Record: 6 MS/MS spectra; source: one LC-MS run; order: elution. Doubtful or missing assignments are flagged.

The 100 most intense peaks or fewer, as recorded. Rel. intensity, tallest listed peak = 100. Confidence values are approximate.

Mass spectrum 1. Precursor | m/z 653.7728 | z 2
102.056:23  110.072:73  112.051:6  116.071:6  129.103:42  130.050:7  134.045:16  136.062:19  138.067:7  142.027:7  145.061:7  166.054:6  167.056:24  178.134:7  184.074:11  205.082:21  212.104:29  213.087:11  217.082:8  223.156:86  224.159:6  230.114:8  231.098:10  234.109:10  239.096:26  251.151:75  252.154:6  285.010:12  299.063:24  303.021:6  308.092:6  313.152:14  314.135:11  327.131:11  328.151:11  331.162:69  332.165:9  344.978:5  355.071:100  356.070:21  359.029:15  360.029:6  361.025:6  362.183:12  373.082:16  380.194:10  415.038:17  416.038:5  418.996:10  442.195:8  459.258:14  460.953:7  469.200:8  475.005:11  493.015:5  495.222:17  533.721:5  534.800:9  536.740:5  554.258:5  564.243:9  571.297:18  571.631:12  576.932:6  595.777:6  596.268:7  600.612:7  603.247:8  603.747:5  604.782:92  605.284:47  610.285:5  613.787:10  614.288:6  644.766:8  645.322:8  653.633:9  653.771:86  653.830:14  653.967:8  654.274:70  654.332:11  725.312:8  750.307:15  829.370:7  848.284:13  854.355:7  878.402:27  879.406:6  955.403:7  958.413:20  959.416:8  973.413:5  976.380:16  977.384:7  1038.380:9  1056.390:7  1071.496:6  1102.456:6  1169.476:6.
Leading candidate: ESKDPADETEAD, 0.90
Modified residues: none; Protein match: Stathmin (Stmn1, P54227); Residues: 138-149; Species: Mus musculus
Fragment ions:
| m/z | ion |
|---|---|
| 102.056 | a1 |
| 134.045 | y1 |
| 205.082 | y2 |
| 217.082 | b2 |
| 328.151 | b3-NH3 |
| 442.195 | b4-H2O |
| 610.285 | b6-H2O |
| 644.766 | precursor-H2O 2+ |
| 653.771 | precursor 2+ |
| 654.274 | precursor 2+ 13C |
| 725.312 | b7-H2O |
| 854.355 | b8-H2O |
| 955.403 | b9-H2O |
| 973.413 | b9 |
| 1102.456 | b10 |

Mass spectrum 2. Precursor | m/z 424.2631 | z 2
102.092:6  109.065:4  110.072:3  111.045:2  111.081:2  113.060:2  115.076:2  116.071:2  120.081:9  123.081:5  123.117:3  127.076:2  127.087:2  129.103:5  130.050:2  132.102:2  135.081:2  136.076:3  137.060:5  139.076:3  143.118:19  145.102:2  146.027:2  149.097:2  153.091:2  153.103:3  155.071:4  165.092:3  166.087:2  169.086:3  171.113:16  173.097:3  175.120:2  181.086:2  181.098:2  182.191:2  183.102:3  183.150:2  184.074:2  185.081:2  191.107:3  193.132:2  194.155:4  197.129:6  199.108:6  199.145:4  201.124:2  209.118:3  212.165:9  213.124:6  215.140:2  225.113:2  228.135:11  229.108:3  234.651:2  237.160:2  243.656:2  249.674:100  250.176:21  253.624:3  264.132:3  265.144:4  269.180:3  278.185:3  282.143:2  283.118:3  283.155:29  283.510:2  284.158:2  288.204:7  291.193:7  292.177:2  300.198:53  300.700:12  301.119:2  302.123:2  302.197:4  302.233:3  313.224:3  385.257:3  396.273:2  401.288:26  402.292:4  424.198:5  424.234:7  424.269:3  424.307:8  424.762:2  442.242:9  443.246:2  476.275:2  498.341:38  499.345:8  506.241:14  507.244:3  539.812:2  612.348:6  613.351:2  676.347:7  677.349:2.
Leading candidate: no reliable match

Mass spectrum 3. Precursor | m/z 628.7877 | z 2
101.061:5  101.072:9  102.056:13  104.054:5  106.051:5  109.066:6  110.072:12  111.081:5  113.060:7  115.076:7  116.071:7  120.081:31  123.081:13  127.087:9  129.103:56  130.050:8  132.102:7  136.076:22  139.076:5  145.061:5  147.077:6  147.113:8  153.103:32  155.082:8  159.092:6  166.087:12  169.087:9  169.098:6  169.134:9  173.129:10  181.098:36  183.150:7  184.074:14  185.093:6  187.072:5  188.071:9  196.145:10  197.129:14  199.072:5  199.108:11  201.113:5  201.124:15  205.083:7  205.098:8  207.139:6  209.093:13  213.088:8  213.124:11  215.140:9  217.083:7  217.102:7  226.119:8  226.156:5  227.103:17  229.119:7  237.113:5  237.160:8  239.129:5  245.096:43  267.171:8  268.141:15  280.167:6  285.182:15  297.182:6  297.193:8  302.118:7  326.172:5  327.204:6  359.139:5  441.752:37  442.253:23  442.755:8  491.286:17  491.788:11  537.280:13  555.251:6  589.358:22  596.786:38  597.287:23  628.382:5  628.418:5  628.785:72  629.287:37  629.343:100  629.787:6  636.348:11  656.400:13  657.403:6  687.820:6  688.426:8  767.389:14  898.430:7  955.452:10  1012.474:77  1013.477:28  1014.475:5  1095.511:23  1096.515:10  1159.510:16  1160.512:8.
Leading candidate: not identified

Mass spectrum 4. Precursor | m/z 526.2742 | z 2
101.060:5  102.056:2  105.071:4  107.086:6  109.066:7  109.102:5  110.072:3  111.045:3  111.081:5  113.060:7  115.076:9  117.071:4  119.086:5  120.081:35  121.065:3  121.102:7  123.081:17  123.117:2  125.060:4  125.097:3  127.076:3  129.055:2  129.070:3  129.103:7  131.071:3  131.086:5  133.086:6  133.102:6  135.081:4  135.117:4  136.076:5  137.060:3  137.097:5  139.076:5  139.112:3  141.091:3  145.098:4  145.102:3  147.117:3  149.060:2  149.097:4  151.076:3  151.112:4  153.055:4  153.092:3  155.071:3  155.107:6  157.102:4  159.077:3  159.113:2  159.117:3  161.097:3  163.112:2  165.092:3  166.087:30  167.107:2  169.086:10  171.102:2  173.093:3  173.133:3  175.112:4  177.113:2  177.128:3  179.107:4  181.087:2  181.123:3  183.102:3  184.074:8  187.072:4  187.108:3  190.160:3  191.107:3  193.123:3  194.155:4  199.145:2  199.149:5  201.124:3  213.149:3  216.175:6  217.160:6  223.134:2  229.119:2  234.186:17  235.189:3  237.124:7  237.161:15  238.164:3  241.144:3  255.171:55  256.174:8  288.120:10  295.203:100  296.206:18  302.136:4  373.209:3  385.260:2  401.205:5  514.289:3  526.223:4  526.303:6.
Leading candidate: TADLLSVDAF, 0.75
Fragment ions:
| m/z | ion |
|---|---|
| 120.081 | immonium F |
| 145.098 | a2 |
| 166.087 | y1 |
| 173.093 | b2 |
| 237.124 | y2 |
| 288.120 | b3 |
| 373.209 | a4 |
| 401.205 | b4 |
| 514.289 | b5 |

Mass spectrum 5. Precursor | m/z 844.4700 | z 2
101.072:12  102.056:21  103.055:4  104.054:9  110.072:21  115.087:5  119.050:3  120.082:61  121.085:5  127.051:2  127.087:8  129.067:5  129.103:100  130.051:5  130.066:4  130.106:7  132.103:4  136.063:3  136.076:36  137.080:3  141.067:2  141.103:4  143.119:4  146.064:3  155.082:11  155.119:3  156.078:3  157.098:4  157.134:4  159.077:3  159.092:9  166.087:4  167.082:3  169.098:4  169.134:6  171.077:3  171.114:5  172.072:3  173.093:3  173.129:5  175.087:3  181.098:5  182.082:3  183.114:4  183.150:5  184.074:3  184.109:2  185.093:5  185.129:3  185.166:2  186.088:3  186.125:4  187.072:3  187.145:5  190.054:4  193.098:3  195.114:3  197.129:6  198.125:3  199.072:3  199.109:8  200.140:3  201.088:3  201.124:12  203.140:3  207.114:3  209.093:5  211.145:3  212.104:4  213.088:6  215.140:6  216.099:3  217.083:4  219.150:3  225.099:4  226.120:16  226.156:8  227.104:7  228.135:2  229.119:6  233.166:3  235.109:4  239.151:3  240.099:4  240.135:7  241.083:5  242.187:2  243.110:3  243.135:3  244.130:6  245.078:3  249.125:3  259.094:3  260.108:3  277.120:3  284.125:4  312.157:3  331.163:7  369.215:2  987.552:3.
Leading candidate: none found

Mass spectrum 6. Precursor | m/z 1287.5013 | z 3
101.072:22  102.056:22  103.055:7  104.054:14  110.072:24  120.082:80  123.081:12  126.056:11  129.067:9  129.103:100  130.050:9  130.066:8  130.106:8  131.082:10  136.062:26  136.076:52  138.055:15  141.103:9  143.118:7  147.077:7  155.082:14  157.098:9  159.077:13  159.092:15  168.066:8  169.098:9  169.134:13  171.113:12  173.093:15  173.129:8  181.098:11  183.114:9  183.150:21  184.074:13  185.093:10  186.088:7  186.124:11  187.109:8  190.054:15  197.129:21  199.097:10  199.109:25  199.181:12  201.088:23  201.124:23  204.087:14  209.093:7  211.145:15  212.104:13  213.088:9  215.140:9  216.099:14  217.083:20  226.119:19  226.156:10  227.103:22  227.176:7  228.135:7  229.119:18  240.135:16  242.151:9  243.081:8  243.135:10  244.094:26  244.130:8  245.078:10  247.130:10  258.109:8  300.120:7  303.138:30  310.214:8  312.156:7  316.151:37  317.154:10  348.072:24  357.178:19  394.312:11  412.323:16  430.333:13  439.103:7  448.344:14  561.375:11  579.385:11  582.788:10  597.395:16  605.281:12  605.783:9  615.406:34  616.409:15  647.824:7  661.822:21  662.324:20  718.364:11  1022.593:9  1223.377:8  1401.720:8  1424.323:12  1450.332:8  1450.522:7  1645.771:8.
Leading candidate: unassigned

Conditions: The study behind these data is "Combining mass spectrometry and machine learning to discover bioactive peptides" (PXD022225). In terms of species, the sample is from Mus musculus. The peptides were not produced by a protease digestion step. Precursors were fragmented using HCD.